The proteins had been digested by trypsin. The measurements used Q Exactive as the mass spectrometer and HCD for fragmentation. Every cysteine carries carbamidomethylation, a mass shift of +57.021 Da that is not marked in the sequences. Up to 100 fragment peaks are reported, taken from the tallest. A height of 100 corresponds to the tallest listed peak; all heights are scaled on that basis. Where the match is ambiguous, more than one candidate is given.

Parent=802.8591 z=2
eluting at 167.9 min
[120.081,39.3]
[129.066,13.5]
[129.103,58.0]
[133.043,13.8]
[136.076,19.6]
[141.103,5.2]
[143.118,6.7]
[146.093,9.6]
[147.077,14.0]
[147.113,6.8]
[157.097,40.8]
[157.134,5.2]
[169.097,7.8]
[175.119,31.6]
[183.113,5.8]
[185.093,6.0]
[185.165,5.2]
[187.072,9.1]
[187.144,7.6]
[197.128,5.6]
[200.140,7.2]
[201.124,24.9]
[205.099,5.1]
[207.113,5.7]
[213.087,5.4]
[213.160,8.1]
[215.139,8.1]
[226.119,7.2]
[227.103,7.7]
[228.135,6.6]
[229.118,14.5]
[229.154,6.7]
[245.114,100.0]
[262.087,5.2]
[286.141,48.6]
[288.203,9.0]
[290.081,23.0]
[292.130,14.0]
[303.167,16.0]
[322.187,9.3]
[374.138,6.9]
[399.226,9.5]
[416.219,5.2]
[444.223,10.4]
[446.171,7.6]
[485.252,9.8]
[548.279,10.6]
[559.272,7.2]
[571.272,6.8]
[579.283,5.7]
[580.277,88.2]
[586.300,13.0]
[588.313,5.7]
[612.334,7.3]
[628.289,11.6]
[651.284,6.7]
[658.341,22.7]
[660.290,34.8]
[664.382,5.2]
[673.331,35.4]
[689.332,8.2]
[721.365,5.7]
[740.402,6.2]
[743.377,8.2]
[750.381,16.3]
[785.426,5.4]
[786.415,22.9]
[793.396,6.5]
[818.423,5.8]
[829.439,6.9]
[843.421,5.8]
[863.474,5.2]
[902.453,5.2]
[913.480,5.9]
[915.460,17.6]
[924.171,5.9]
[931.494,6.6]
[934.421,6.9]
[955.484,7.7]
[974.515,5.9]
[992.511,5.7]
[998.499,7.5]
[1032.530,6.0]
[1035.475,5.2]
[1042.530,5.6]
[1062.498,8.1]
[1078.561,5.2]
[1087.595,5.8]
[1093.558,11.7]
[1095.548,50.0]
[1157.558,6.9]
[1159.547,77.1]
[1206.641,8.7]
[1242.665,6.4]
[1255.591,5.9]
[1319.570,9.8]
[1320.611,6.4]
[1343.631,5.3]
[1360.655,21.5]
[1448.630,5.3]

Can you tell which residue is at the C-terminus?
R (arginine).

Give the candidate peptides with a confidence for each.
GVECPM[Oxidation]ELSTYFR
ID confidence: 99%
Could also be: n/a

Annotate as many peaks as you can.
  580.277 y9++
  1159.547 y9
  129.103 a2
  1095.548 y9-CH4SO
  286.141 b3
  157.097 b2
  120.081 immonium F
  673.331 y5
  660.290 y10++
  175.119 y1
  201.124 internal LS
  290.081 internal EC
  786.415 y6
  136.076 immonium Y
  915.460 y7
  229.118 internal VE
  133.043 immonium C(cam)
  586.300 y4
  628.289 y10-CH4SO++
  548.279 y9-CH4SO++
  485.252 y3
  1319.570 y10
  322.187 y2
  1062.498 y8
  446.171 b4
  998.499 y8-CH4SO
  374.138 internal PM[Oxidation]E
  571.272 y9-H2O++
  651.284 y10-H2O++
  183.113 internal LS-H2O
  1448.630 y11
  262.087 internal EC-CO

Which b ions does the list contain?
b2, b3 and b4.